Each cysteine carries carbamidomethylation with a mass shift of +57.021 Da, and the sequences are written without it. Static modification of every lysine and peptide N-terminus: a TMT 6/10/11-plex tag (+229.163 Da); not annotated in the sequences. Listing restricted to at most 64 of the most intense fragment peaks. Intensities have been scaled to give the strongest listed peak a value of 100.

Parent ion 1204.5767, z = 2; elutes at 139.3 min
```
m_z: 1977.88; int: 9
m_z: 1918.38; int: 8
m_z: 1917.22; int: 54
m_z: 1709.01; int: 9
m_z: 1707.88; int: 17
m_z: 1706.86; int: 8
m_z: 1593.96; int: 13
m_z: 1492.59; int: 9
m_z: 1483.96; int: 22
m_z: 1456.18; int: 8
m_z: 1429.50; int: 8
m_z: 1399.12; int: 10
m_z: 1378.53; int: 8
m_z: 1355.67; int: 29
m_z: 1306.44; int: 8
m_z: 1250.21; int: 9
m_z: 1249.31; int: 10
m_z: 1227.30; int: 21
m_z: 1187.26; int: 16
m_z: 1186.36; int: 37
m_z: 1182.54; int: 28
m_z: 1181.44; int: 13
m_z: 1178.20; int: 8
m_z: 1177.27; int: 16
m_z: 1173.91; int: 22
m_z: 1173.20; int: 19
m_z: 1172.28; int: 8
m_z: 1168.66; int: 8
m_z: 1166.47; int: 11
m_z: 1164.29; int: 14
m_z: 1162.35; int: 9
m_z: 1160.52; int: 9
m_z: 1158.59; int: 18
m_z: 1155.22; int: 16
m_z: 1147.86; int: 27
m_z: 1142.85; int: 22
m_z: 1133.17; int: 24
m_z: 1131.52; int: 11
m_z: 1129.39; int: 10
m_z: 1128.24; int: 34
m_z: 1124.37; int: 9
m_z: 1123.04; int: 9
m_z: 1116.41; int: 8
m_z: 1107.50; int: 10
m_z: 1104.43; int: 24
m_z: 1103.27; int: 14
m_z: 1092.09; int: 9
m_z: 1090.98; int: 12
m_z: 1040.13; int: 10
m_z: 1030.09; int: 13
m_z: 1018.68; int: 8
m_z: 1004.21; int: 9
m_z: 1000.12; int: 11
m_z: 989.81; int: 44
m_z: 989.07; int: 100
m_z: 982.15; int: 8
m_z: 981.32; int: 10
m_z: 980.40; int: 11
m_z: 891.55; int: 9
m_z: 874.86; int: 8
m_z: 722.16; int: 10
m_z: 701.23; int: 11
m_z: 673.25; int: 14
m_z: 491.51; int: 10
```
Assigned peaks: no assignments
Proposed sequence: not identified

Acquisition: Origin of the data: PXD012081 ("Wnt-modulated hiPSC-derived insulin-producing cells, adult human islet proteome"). Sample: Homo sapiens. Experimental condition: run type: fraction series; material: hiPSC-derived pancreatic endocrine cells and adult pancreatic islets (mixed in TMT pool); extract: basic pH reversed-phase peptide fraction. The peptides come from proteins digested with trypsin. Instrument: Orbitrap Fusion (fragmentation by CID). MS2 resolution: low (0.5 m/z tolerance).